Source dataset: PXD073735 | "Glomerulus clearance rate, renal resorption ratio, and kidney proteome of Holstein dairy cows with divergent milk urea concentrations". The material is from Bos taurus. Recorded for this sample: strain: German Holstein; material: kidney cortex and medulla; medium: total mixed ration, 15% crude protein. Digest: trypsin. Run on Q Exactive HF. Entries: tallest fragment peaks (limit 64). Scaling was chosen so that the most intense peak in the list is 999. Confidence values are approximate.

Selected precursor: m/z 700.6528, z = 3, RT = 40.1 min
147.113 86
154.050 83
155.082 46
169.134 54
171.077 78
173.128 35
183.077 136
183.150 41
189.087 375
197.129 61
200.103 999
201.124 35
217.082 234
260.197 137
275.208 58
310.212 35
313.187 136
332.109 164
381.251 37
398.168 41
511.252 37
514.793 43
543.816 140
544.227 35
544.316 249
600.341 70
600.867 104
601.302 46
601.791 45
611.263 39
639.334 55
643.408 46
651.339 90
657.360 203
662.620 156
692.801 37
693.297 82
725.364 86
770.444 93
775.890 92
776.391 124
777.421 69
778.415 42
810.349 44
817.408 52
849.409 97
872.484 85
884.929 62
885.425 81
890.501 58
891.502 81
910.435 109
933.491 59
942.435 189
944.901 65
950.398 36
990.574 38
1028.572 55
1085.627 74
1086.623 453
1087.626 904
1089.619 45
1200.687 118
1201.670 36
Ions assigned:
- a2, 189.087
- b2, 217.082
- y6, 657.360
- y17 2+, 942.435
- b3, 332.109
- y2, 260.197
- y14 2+ isotope, 776.391
- y17-CH4SO 2+, 910.435
- y15 2+, 849.409
- y7, 770.444
- y14 2+, 775.890
- y13 2+, 725.364
- y1, 147.113
- y16 2+ isotope, 885.425
- y5, 600.341
- y16 2+, 884.929
- y8, 933.491
- y11 2+, 639.334
- y15-CH4SO 2+, 817.408
- int GPQD, 398.168
Match: SEDAM[Oxidation]TGDTDKYLGPQDLK
Probability: 0.99
Mods: oxidation on M5; Elemental formula: C87H138N22O36S; Cleavages seen: 12 of 18; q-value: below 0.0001; From protein: Ankyrin 3 (ANK3, A0AAA9TXH1); Location: 863-881; Species: Bos taurus; Precursor neutral mass: 2098.937 Da; Order taken from the database: S1-E2, G7-D8, T9-K11, P15-D17